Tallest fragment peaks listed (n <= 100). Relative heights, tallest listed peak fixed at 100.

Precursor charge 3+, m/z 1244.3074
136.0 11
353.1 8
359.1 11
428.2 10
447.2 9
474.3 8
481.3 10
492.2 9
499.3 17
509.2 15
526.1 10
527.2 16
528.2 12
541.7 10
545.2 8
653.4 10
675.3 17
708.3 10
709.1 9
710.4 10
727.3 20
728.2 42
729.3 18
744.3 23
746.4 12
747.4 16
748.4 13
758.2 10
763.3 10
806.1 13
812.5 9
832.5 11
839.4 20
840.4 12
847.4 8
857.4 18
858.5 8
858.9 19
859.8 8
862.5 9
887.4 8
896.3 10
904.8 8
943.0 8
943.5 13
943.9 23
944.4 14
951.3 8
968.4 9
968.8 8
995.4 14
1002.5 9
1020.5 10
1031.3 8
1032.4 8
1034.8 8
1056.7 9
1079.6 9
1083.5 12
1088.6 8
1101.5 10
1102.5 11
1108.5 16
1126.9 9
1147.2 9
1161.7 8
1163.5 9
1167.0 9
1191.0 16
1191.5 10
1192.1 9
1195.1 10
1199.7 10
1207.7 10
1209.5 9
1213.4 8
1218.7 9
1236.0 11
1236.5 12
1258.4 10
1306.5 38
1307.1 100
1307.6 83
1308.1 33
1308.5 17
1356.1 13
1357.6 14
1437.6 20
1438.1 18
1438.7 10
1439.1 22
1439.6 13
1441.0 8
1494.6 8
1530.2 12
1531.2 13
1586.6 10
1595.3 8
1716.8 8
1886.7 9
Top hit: GSITSVQAIYVPADDLTDPAPATTFSHLDATTVLSR
Confidence: strong
Next best: none found
Mods: none
Precursor error: +7.1 ppm
Matched intensity: 33%
Cleavages seen: 15 of 35
Neutral mass: 3729.900 Da
What each peak is:
136.0  imm. Y
359.1  b4
428.2  b5-H2O
474.3  y4
527.2  b6-H2O
545.2  b6
727.3  b8-NH3
744.3  b8
747.4  y7
839.4  b9-H2O or y24^3+
857.4  b9
858.5  b9 isotope
858.9  y16^2+
862.5  y8
904.8  y26^3+
943.0  y18^2+
1002.5  b10-H2O
1020.5  b10
1056.7  b21^2+
1101.5  b11-H2O
1102.5  b11-NH3
1199.7  y11
1213.4  y23-H2O^2+
1258.4  y24^2+
1307.1  y25^2+
1356.1  y26^2+
1437.6  y27^2+
1494.6  y28^2+
1530.2  y29^2+
1716.8  y16

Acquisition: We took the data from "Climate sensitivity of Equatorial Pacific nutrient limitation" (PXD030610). 100–120 l seawater filtered on 3 µm and 0.2 µm filters; SDS/HEPES extraction, magnetic bead (SP3) cleanup, trypsin digestion; C18 nanoLC, 100-min gradient, Orbitrap Fusion DDA with ion-trap MS/MS; label-free spectral counting. Sample details: organism: marine plankton community; material: filtered near-surface seawater particles. Protein cleavage by trypsin. The spectra were recorded on Orbitrap Fusion. Fragment m/z values are accurate only to about 0.5.